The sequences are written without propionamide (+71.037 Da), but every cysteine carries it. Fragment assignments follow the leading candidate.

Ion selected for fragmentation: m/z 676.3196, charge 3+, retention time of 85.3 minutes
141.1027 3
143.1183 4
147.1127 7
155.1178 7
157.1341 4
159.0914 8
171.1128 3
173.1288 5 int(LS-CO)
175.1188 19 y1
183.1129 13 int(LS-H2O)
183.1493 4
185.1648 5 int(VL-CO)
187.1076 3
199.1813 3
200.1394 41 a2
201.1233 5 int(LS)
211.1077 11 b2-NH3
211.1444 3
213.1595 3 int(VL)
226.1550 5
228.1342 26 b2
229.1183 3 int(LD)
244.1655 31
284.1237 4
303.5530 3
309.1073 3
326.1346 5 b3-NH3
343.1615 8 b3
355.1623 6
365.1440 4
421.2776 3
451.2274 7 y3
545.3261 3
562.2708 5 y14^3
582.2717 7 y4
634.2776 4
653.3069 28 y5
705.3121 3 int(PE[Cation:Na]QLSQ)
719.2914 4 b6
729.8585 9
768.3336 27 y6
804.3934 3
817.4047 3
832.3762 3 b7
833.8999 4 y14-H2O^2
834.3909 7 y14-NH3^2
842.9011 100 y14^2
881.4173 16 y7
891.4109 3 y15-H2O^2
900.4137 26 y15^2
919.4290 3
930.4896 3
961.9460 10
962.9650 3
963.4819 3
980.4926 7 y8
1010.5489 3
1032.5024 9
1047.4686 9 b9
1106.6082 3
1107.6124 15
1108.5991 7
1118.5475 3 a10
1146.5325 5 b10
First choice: NLDPEQLSQVLDAMFER and a sodium ion in place of a proton (+21.982 Da), position not fixed by the fragments
Reliability: 90%
Runners-up: nothing close
From protein: cAMP-dependent protein kinase type II-alpha regulatory subunit (PRKAR2A, P00515); Precursor neutral mass: 2025.937 Da

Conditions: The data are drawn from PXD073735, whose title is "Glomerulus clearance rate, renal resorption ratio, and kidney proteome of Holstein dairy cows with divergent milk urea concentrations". Taxon: Bos taurus. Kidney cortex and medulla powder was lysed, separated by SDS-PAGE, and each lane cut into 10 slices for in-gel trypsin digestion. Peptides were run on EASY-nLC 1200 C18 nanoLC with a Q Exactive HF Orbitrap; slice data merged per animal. Recorded for this sample: strain: German Holstein; material: kidney cortex and medulla; medium: total mixed ration, 15% crude protein. Protein cleavage by trypsin. Acquisition instrument: Q Exactive HF.